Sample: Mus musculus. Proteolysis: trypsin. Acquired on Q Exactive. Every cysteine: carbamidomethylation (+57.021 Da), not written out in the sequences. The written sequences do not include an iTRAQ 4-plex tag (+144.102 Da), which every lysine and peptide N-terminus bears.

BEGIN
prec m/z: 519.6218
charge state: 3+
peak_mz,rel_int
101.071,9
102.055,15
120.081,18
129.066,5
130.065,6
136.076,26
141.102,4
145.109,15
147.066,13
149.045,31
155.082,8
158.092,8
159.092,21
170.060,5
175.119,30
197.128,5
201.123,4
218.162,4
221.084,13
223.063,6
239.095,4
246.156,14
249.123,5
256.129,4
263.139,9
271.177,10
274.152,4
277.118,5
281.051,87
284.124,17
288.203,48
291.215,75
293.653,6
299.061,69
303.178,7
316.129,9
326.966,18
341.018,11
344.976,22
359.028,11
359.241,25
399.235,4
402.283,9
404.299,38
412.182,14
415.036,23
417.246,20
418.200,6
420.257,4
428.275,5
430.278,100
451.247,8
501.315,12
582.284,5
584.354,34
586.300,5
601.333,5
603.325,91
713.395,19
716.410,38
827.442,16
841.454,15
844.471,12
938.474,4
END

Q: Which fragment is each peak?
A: 175.119 is y1 +R; 288.203 is y2 +I; 417.246 is y3 +E; 603.325 is y4 +W; 716.410 is y5 +I; 844.471 is y6 +Q; 246.156 is b1 +T; 359.241 is b2 +I; 430.278 is b3 +A; 584.354 is b5 +PG; 713.395 is b6 +E; 841.454 is b7 +Q; 158.092 is y1-NH3; 271.177 is y2-NH3; 399.235 is y3-H2O; 586.300 is y4-NH3; 293.653 is y4-NH3++; 827.442 is y6-NH3; 218.162 is a1; 402.283 is a3; 155.082 is int. PG; 284.124 is int. PGE; 316.129 is int. WE; 412.182 is int. PGEQ; 101.071 is immonium Q; 102.055 is immonium E; 159.092 is immonium W; 145.109 is cleaved tag

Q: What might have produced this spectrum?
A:
#1 TIAPGEQIWEIR (99%)

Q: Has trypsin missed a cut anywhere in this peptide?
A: Zero.

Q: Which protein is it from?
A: Polypeptide N-acetylgalactosaminyltransferase 3 (Galnt3, P70419), residues 581 to 592.